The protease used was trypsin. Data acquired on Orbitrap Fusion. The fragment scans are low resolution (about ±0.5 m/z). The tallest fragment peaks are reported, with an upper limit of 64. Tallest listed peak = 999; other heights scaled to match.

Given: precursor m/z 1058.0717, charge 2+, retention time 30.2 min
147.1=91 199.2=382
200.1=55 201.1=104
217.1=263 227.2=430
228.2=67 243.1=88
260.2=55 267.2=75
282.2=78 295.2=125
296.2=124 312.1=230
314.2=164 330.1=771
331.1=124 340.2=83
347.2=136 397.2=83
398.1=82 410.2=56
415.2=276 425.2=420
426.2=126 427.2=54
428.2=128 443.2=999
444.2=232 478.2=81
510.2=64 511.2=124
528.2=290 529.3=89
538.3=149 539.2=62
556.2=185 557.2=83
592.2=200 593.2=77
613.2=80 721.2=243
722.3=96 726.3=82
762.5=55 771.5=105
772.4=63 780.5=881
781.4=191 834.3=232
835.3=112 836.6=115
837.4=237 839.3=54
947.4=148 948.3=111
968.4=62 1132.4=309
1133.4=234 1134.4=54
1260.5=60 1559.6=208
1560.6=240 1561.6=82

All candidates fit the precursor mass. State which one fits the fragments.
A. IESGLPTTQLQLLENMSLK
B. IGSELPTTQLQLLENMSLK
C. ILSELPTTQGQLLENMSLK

ILSELPTTQGQLLENMSLK, option C. Matching the b and y ions to the spectrum gives 11 for A, 9 for B and 18 for C.

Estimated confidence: 99%
What each peak is: 147.1 is y1, 199.2 is a2, 227.2 is b2, 243.1 is y2-NH3, 260.2 is y2, 314.2 is b3, 330.1 is y3-NH3, 347.2 is y3, 415.2 is a4, 425.2 is b4-H2O, 426.2 is b4-H2O+i, 443.2 is b4, 444.2 is b4+i, 478.2 is y4, 528.2 is a5, 538.3 is b5-H2O or y9²⁺, 556.2 is b5, 557.2 is b5+i, 592.2 is y5, 593.2 is y5+i, 721.2 is y6, 722.3 is y6+i, 726.3 is a7, 771.5 is y14-H2O²⁺, 780.5 is y14²⁺, 834.3 is y7, 835.3 is y7+i, 837.4 is b8-H2O, 947.4 is y8, 948.3 is y8+i, 1132.4 is y10, 1133.4 is y10+i, 1260.5 is y11, 1559.6 is y14, 1560.6 is y14+i